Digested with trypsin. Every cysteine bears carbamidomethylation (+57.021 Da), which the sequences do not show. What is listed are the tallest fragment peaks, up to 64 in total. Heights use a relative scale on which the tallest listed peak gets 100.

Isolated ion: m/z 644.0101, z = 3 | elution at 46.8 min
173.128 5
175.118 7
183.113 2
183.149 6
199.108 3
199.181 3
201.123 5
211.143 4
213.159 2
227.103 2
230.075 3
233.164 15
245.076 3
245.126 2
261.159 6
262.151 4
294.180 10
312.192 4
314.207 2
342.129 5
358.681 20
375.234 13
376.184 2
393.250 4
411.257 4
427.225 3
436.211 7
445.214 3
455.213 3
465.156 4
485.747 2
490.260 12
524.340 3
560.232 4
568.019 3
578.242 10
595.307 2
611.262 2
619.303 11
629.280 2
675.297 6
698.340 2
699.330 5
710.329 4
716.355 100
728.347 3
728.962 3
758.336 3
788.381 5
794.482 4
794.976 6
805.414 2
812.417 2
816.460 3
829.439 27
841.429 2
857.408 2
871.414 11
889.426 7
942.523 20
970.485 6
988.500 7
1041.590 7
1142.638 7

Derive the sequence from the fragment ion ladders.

Precursor neutral mass is 1929.008 Da (m/z 644.0101, charge state 3+).

The y-ion series, read from the C-terminus, with a start of 19.018 (water plus a proton):
y1 175.118: +156.100 = R
y2 262.151: +87.033 = S
y3 375.234: +113.083 = L/I
y4 490.260: +115.026 = D
y5 619.303: +129.043 = E
y6 716.355: +97.052 = P
y7 829.439: +113.084 = L/I
y8 942.523: +113.084 = L/I
y9 1041.590: +99.067 = V
y10 1142.638: +101.048 = T
Final y -> MH+: 787.38 = a stretch of undetermined residues

b ladder (N-terminus first), start = proton (1.007):
b2 261.159: +260.152 = a gap, perhaps F + L/I
b3 376.184: +115.025 = D
b5 578.242: +202.058 = a gap, perhaps A + M, or D + S
b6 675.297: +97.055 = P
b7 788.381: +113.084 = L/I
b8 889.426: +101.045 = T
b9 988.500: +99.074 = V

What the steps support is [260.152]D[202.058]PLTVLLPEDLSR; they leave the rest open. Each L may be isoleucine.

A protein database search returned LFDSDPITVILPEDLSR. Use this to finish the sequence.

The gap of 260.152 is LF, calculated 260.152.
The gap of 202.058 is SD, calculated 202.059.
Peptide mass: 1929.010 Da (calculated).

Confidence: 99%
Annotation:
716.355 → y6
829.439 → y7
358.681 → y6++
942.523 → y8
233.164 → a2
375.234 → y3
490.260 → y4
619.303 → y5
871.414 → b8-H2O
578.242 → b5
294.180 → internal PIT-H2O
1142.638 → y10
889.426 → b8
988.500 → b9
1041.590 → y9
175.118 → y1
261.159 → b2
675.297 → b6
183.149 → internal PI-CO
970.485 → b9-H2O
342.129 → internal PED
201.123 → internal TV
788.381 → b7
699.330 → y6-NH3
173.128 → internal TV-CO
262.151 → y2
312.192 → internal PIT
411.257 → internal PITV
211.143 → internal PI
560.232 → b5-H2O
465.156 → internal FDSD
455.213 → internal LPED
245.076 → internal ED
524.340 → internal PITVI
199.108 → internal PE-CO
698.340 → y6-H2O
376.184 → b3
183.113 → internal TV-H2O
245.126 → y2-NH3
812.417 → y7-NH3
227.103 → internal PE
314.207 → internal ITV
213.159 → internal VI